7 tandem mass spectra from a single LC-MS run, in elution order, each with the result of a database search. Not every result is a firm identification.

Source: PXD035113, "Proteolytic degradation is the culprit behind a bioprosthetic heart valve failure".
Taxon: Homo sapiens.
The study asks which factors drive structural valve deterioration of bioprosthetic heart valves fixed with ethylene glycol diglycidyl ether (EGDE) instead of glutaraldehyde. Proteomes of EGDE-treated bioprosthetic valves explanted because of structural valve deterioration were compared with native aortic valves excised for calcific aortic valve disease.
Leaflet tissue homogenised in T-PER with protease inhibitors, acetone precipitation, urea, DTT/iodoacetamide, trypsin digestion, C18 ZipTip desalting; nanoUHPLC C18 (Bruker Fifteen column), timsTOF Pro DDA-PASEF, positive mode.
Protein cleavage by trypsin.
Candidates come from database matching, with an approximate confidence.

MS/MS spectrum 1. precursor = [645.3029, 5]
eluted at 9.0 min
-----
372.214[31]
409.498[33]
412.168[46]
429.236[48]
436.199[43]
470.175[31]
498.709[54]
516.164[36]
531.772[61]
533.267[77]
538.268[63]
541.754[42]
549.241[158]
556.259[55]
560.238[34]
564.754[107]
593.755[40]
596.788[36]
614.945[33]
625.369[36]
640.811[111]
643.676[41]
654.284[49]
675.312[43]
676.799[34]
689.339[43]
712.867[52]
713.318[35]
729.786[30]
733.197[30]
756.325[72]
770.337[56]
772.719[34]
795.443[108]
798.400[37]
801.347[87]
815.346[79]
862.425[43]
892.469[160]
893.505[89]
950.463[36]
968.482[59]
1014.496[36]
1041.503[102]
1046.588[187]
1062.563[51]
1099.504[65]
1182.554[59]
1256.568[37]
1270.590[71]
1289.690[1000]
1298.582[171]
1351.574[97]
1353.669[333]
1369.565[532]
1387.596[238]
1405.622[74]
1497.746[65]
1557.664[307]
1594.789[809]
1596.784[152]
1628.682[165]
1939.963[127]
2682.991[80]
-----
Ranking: {"DGSP[Oxidation]GGKGDRGENGSP[Oxidation]GAP[Oxidation]GAPGHP[Oxidation]GPP[Oxidation]GPVGPAGK": "30%"}
Ions assigned:
y12 2+	531.772
y7	625.369
b8-H2O	654.284
y16 2+	712.867
b17-H2O 2+	770.337
y9	795.443
y12	1062.563
y15	1353.669
b15-H2O	1369.565
b15	1387.596
b17	1557.664
y18	1594.789
b18	1628.682

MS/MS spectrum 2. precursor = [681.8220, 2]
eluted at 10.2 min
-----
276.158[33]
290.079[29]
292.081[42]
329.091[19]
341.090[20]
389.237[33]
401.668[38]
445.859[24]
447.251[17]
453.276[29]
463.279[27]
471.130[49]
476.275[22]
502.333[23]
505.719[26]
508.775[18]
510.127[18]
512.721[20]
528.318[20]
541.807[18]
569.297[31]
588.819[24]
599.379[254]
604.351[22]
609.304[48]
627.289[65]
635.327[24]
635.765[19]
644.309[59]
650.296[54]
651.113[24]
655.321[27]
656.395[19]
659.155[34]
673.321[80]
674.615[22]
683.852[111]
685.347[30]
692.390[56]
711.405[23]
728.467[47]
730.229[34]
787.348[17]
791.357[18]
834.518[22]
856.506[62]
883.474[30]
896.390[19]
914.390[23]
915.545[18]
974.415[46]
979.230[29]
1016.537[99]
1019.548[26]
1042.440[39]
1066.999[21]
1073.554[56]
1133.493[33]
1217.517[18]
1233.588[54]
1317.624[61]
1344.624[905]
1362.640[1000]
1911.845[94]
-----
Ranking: {"[Carbamidomethyl]-EC[Carbamidomethyl]C[Carbamidomethyl]EKPLLEK": "25%", "E[Carbamidomethyl]C[Carbamidomethyl]C[Carbamidomethyl]EKPLLEK": "15%"}
Same sequence; the site is what is uncertain.
Ions assigned, taking the likeliest candidate:
y2	276.158
b2-H2O	329.091
y3	389.237
y4	502.333
y8 2+	508.775
y5	599.379
parent-NH3 2+	673.321
y7	856.506
b7	974.415
y8	1016.537
parent	1362.640

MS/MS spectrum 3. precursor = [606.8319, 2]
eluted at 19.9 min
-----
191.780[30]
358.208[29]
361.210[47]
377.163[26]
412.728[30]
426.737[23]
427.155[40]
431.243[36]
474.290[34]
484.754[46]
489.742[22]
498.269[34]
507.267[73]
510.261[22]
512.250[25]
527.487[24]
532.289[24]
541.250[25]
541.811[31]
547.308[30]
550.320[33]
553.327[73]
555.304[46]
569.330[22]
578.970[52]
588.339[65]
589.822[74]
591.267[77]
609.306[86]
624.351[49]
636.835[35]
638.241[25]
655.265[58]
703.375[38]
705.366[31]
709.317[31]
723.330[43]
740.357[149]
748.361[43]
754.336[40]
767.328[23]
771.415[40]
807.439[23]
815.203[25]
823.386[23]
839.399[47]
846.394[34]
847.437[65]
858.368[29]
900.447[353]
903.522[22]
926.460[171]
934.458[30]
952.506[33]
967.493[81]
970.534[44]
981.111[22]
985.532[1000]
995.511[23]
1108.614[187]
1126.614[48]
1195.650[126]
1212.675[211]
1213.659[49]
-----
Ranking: {"NILTS[Dehydrated]NNIDVK": "55%", "NILT[Dehydrated]SNNIDVK": "35%"}
Same sequence; the site is what is uncertain.
Ions assigned, taking the likeliest candidate:
y3	361.210
y4	474.290
y9-NH3 2+	484.754
y5	588.339
y7	771.415
b9	967.493
y9	985.532

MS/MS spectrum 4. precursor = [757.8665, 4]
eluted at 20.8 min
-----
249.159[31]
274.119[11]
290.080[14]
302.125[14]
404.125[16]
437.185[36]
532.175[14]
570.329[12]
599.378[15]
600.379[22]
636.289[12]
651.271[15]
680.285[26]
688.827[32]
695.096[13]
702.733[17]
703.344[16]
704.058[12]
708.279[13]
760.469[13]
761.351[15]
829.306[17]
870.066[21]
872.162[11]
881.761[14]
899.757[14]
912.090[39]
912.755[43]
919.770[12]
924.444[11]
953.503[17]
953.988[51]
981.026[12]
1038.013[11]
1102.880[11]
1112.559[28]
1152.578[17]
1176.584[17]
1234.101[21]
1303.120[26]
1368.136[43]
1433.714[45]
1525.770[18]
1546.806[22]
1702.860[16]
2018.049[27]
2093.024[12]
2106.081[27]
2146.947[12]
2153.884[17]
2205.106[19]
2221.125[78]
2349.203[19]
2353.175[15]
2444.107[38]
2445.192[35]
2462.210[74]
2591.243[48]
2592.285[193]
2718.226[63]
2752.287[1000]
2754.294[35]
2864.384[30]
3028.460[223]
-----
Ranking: {"YIC[Carbamidomethyl]ENQDSISSK[Carbamidomethyl]LKEC[Carbamidomethyl]C[Carbamidomethyl]EKPLLEK": "35%"}
Ions assigned:
a2	249.159
int(C[Carbamidomethyl]E)	290.080
int(C[Carbamidomethyl]EN)	404.125
b3	437.185
y5	599.378
y22 4+	688.827
y15 2+	953.503
y9	1176.584
b22-H2O 2+	1368.136
y11	1433.714
y12	1546.806
y17	2106.081
y18	2221.125
y19	2349.203
y20-H2O	2445.192
y21	2592.285
y22	2752.287
parent	3028.460

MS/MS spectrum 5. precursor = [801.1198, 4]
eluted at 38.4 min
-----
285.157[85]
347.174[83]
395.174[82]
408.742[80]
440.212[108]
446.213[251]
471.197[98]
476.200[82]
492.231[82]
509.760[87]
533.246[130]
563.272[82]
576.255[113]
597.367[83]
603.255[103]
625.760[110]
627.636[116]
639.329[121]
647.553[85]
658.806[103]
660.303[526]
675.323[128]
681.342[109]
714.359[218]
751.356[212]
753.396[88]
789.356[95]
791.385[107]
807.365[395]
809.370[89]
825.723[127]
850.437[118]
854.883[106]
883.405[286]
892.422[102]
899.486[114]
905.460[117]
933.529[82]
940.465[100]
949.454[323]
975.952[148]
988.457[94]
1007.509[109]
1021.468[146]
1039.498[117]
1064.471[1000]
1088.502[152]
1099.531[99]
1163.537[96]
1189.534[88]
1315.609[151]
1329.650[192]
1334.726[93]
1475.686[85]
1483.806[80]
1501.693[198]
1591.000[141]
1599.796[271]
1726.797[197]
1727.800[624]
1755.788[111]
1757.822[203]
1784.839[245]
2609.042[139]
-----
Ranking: {"DGWHSWPIAHQWPQGPSAVDAAFS[Dehydrated]WEEK": "15%", "DGWHSWPIAHQWPQGPSAVDAAFSWE[Dehydrated]EK": "10%", "DGWHSWPIAHQWPQGPSAVDAAFSWEE[Dehydrated]K": "10%"}
Same sequence; the site is what is uncertain.
Ions assigned, taking the likeliest candidate:
b16 3+	627.636
y5	660.303
b12 2+	751.356
y6-H2O	789.356
y6	807.365
b14-H2O 2+	854.883
b15-H2O 2+	883.405
b15 2+	892.422
y8	949.454
b17-NH3 2+	975.952
y9	1064.471
y10	1163.537
b22-NH3 2+	1189.534
b11	1315.609
y14	1475.686
b12	1501.693
b14	1726.797

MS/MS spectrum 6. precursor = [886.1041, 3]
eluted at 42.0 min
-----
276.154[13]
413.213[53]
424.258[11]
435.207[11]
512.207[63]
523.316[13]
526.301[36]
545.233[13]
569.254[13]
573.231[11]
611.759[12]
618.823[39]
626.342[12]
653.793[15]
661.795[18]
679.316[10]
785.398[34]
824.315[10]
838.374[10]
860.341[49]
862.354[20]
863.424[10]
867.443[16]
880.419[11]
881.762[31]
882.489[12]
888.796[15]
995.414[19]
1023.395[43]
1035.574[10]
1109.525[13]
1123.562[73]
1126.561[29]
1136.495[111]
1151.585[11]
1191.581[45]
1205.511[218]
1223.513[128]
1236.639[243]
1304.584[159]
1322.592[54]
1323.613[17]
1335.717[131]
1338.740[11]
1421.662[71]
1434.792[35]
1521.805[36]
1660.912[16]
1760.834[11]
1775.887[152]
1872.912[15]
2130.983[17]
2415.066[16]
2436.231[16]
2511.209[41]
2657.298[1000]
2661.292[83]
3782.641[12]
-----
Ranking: not identified

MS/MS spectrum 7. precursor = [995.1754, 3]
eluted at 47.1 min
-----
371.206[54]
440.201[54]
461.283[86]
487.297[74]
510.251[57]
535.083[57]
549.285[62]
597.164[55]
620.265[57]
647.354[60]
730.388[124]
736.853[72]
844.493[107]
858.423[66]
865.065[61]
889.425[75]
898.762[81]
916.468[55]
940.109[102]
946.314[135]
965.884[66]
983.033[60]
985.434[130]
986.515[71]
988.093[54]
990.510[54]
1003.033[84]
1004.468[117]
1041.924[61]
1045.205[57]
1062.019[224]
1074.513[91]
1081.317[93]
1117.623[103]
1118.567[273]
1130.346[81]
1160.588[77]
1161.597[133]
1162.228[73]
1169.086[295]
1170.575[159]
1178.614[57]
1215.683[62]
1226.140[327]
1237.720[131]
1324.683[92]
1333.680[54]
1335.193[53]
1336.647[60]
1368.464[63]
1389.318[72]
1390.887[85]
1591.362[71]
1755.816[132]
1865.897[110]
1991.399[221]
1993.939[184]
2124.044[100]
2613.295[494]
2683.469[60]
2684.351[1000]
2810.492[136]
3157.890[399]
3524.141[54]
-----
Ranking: {"LWAYLTIQQLLEQTVSASDADQQALR + a sodium ion in place of a proton (+21.982 Da) (site open)": "40%"}
Ions assigned:
b3	371.206
y4	487.297
b5	647.354
y6	730.388
y14-NH3 2+	736.853
y19 2+	1062.019
y10	1074.513
y20 2+	1118.567
y21-NH3 2+	1160.588
y21 2+	1169.086
y24-H2O 2+	1333.680
y23	2613.295
y24	2684.351